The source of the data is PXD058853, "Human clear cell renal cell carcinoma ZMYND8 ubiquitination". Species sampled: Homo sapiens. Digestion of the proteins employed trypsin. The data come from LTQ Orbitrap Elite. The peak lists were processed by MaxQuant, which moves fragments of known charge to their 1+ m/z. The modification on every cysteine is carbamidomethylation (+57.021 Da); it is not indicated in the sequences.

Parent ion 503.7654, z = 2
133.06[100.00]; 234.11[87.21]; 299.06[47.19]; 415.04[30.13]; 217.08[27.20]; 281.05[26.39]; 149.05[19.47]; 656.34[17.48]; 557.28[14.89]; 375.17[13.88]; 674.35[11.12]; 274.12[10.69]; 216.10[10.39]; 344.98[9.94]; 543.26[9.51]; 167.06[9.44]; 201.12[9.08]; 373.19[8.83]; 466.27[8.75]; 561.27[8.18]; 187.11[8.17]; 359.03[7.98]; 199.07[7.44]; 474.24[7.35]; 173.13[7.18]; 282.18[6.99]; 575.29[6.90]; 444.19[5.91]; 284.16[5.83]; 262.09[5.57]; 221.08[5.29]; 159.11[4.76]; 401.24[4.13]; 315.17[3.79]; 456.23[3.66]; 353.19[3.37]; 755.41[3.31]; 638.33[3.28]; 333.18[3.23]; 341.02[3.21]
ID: VSLTCLVTN 99%
PTMs: only the fixed ones | Elemental formula: C42H75N11O15S | Monoisotopic mass: 1005.5165 Da | Error: -0.2 ppm | Intensity explained: 63% | Measured neutral mass: 1005.516 Da
Annotation: 133.06 = y1, 159.11 = a2, 173.13 = int(SL-CO), 187.11 = b2, 201.12 = int(SL), 216.10 = y2-H2O, 217.08 = y2-NH3, 234.11 = y2, 262.09 = int(TC), 274.12 = int(CL), 282.18 = b3-H2O, 315.17 = y3-H2O, 333.18 = y3, 373.19 = int(CLV), 375.17 = int(LTC), 401.24 = b4, 474.24 = int(TCLV), 543.26 = b5-H2O, 561.27 = b5, 656.34 = b6-H2O, 674.35 = b6, 755.41 = b7-H2O